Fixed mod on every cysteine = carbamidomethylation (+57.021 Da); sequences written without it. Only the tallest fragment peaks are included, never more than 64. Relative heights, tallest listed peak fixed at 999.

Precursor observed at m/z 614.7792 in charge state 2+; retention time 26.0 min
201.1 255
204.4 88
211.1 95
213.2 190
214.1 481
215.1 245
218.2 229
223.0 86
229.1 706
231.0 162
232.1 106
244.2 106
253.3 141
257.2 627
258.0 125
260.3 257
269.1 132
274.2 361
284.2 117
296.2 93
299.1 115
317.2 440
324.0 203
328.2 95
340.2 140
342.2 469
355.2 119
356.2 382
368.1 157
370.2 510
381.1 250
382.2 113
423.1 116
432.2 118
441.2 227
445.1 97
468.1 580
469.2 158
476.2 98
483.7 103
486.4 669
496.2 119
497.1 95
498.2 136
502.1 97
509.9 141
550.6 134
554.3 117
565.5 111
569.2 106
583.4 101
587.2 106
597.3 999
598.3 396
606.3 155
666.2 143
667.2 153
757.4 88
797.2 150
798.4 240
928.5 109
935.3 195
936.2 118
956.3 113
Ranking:
* FM[Oxidation]HMAVDYAK | probable
Modifications: oxidation on M2
Calculated monoisotopic mass: 1227.5417 Da
Error: +1.8 ppm
Intensity explained: 13%
Neutral mass: 1227.544 Da
Order not fixed by the main ion series: F1-M2, A5-V6, A9-K10
Fragment assignments: y2 218.2, y3 381.1, y4 496.2, y6 666.2, y7 797.2, y8++ 468.1, b3 432.2, y2-NH3 201.1

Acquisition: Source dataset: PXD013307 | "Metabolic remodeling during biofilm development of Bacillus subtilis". Origin (species): Bacillus subtilis subsp. subtilis NCIB 3610 = ATCC 6051 = DSM 10. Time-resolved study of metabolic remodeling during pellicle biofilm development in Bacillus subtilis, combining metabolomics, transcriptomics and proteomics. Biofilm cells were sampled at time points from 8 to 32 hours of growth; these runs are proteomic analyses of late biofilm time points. The sample: strain: NCIB 3610; material: pellicle biofilm cells; time: 32 h. Digestion of the proteins employed trypsin. MS/MS fragmentation: HCD. MS2 resolution: low (0.5 m/z tolerance).